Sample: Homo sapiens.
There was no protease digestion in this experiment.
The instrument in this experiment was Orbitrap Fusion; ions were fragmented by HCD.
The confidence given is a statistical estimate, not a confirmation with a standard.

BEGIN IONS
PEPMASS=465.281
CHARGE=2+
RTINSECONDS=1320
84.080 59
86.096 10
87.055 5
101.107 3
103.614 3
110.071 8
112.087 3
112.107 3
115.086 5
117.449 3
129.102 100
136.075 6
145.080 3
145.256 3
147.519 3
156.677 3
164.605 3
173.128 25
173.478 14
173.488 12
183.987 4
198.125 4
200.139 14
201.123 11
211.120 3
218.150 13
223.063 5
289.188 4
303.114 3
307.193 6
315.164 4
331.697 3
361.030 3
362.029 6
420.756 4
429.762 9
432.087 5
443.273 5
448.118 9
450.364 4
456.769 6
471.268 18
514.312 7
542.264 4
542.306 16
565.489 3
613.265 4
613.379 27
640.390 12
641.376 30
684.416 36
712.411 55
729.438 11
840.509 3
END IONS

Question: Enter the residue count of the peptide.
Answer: It has 9 residues.

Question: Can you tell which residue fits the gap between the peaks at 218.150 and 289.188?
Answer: The distance between the peaks is 71.038, which fits the residue mass of alanine (A), 71.037.

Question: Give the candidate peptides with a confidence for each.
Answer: SLNRAVAKA
Certainty: high, 99%
Lower-ranked matches: nothing close

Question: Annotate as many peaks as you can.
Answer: [(84.08, "immonium K-NH3"), (86.10, "immonium L/I"), (87.06, "immonium N"), (101.11, "immonium K"), (112.09, "immonium R-NH3"), (173.13, "a2"), (200.14, "y2-H2O"), (201.12, "b2"), (218.15, "y2"), (289.19, "y3"), (315.16, "b3"), (420.76, "b8^2"), (443.27, "a4"), (456.77, "precursor-NH3^2"), (471.27, "b4"), (514.31, "a5"), (542.31, "b5"), (613.38, "a6"), (641.38, "b6"), (684.42, "a7"), (712.41, "b7"), (729.44, "y7"), (840.51, "b8")]

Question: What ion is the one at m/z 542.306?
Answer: The peak at m/z 542.306 is assigned to b5, which represents the first 5 residues (SLNRA), charge 1+.

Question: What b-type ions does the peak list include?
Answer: b2, b3, b4, b5, b6, b7 and b8.

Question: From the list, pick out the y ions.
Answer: y2, y3 and y7.